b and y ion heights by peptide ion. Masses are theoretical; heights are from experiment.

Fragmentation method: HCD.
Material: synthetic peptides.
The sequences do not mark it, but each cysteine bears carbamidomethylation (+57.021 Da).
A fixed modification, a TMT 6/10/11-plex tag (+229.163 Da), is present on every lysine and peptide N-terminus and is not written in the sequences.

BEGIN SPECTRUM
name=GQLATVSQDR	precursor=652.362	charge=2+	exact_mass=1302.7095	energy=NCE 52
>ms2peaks
- 776.390=40 [y7]
- 705.353=20 [y6]
- 700.419=140 [b5]
- 604.305=40 [y5]
- 599.371=410 [b4]
- 528.334=519 [b3]
- 505.237=70 [y4]
- 418.204=50 [y3]
- 415.250=959 [b2]
- 353.180=30 [y6(2+)]
- 290.146=80 [y2]
- 287.192=450 [b1]
- 175.119=999 [y1]
END SPECTRUM

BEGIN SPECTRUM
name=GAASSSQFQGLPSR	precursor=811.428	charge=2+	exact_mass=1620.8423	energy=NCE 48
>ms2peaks
- 1093.548=67 [b9]
- 965.489=160 [b8]
- 818.421=599 [b7]
- 804.436=80 [y7]
- 690.362=453 [b6]
- 657.368=93 [y6]
- 603.330=533 [b5]
- 529.309=213 [y5]
- 516.298=759 [b4]
- 472.288=133 [y4]
- 429.266=813 [b3]
- 359.204=626 [y3]
- 358.229=999 [b2]
- 287.192=946 [b1]
- 262.151=80 [y2]
- 175.119=972 [y1]
END SPECTRUM

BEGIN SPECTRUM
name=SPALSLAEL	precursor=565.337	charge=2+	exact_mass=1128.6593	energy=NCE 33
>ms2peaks
- 998.572=110 [b8]
- 869.529=440 [b7]
- 798.492=470 [b6]
- 685.408=999 [b5]
- 598.376=350 [b4]
- 485.292=160 [b3]
- 332.182=50 [y3]
- 317.202=90 [b1]
- 261.145=70 [y2]
- 132.102=80 [y1]
END SPECTRUM

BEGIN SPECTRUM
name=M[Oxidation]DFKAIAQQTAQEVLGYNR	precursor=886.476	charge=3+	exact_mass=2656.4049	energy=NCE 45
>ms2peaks
- 1661.861=90 [y15]
- 1590.823=90 [y14]
- 1477.739=300 [y13]
- 1406.702=180 [y12]
- 1278.644=280 [y11]
- 1150.585=370 [y10]
- 1083.597=40 [y17(2+)]
- 1049.537=559 [y9]
- 978.500=280 [y8]
- 850.442=420 [y7]
- 754.421=70 [b9(2+)]
- 721.399=759 [y6]
- 690.391=110 [b8(2+)]
- 639.301=80 [b3]
- 626.362=100 [b7(2+)]
- 622.331=519 [y5]
- 590.844=120 [b6(2+)]
- 534.302=170 [b5(2+)]
- 509.247=539 [y4]
- 498.783=60 [b4(2+)]
- 492.233=310 [b2]
- 452.225=130 [y3]
- 377.206=60 [b1]
- 289.162=190 [y2]
- 175.119=999 [y1]
END SPECTRUM

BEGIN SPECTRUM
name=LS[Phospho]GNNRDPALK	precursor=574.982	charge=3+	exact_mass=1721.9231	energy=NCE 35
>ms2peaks
- 772.477=110 [y5]
- 681.317=20 [b4]
- 657.450=999 [y4]
- 607.346=300 [y9(2+)]
- 578.835=40 [y8(2+)]
- 560.397=140 [y3]
- 533.748=240 [b7(2+)]
- 521.814=80 [y7(2+)]
- 510.253=40 [b2]
- 489.360=260 [y2]
- 464.793=30 [y6(2+)]
- 376.276=569 [y1]
- 343.254=160 [b1]
- 329.228=150 [y4(2+)]
END SPECTRUM

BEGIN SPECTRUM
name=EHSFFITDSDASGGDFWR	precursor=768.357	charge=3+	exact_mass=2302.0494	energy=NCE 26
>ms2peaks
- 1426.623=60 [y13]
- 1313.539=270 [y12]
- 1212.492=200 [y11]
- 1097.465=210 [y10]
- 1091.572=50 [b7]
- 1010.433=220 [y9]
- 990.525=220 [b6]
- 895.406=350 [y8]
- 877.441=430 [b5]
- 840.889=40 [b14(2+)]
- 824.369=599 [y7]
- 783.867=110 [b12(2+)]
- 740.351=320 [b11(2+)]
- 737.337=450 [y6]
- 730.372=250 [b4]
- 704.833=659 [b10(2+)]
- 680.315=110 [y5]
- 647.319=200 [b9(2+)]
- 623.294=50 [y4]
- 603.803=490 [b8(2+)]
- 583.304=80 [b3]
- 546.290=200 [b7(2+)]
- 508.267=120 [y3]
- 496.272=210 [b2]
- 495.766=340 [b6(2+)]
- 439.224=999 [b5(2+)]
- 365.690=380 [b4(2+)]
- 361.198=40 [y2]
- 292.156=30 [b3(2+)]
- 175.119=60 [y1]
END SPECTRUM